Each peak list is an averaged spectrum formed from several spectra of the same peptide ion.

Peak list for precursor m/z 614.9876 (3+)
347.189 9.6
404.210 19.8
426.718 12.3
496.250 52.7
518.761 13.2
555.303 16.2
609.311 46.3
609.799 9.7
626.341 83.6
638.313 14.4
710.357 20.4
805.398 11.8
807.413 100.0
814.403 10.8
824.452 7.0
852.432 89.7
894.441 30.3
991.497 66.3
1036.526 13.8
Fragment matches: y3+ +AEK 347.189 | y5+ +YV 609.311 | y6+ +T 710.357 | y7+ +P 807.413 | y7++ 404.210 | y8+ +S 894.441 | y9+ +P 991.497 | y9++ 496.250 | y15++ 814.403 | b5+ 555.303 | b6+ +A 626.341 | b8+ +PE 852.432 | b8++ 426.718 | b10+ +PS 1036.526 | b10++ 518.761 | y15-H2O++ 805.398
Best hit: SKPIEAPEPSPTYVAEK (confidence 99%)
Formula: C83H131N19O28
Calculated mass: 1841.9411 Da
Intensity explained: 95%

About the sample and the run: Derived from Zea mays. Which fragmentation method? CID.